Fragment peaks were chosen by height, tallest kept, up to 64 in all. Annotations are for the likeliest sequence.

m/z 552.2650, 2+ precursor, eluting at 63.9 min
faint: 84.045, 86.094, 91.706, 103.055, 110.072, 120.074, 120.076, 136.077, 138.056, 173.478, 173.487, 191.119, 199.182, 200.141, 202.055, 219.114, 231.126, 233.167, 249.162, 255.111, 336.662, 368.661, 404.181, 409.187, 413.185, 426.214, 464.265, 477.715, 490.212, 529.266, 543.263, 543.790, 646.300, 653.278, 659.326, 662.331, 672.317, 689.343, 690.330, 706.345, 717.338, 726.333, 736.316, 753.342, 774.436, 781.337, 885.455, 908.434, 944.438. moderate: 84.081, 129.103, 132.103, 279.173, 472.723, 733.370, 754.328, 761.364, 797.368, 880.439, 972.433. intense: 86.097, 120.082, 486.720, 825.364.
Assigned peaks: 132.103 y1, 279.173 y2, 885.455 y7, 490.212 b4, 653.278 b5, 754.328 b6, 825.364 b7, 413.185 b7^2+, 972.433 b8, 486.720 b8^2+, 426.214 b4-CH4SO, 690.330 b6-CH4SO, 736.316 b6-H2O, 368.661 b6-H2O^2+, 761.364 b7-CH4SO, 404.181 b7-H2O^2+, 908.434 b8-CH4SO, 477.715 b8-H2O^2+, 726.333 a6, 797.368 a7, 944.438 a8, 543.263 precursor-H2O^2+, 191.119 internal AF-CO, 219.114 internal AF, 86.097 Imm-L/I, 120.082 Imm-F, 136.077 Imm-Y
ID: AM[+15.9949]DRYTAFL (near certain)
Chemical formula: C49H74N12O15S
Theoretical neutral mass: 1102.5117 Da
Error: +3.4 ppm
Share of listed intensity explained: 74%
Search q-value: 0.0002
Protein: E3 ubiquitin-protein ligase UBR3 (UBR3, Q6ZT12)
Residues: 881-889
Taxon: Homo sapiens
Order not shown by the fragments: A1-M2, D3-R4

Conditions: The sample originates from Homo sapiens. Recorded for this sample: run type: fraction series; strain: SK-N-MC expressing HLA-A*02:01; material: cells; health: Ewing sarcoma; treatment: interferon gamma; dose: 100 IU/mL; time: 24 h; extract: HLA class I peptides (bb7.2 immunoprecipitation); fraction: 5. Note that the peptides were measured with no protease digestion. Spectra were acquired by HCD fragmentation; the instrument was Orbitrap Fusion.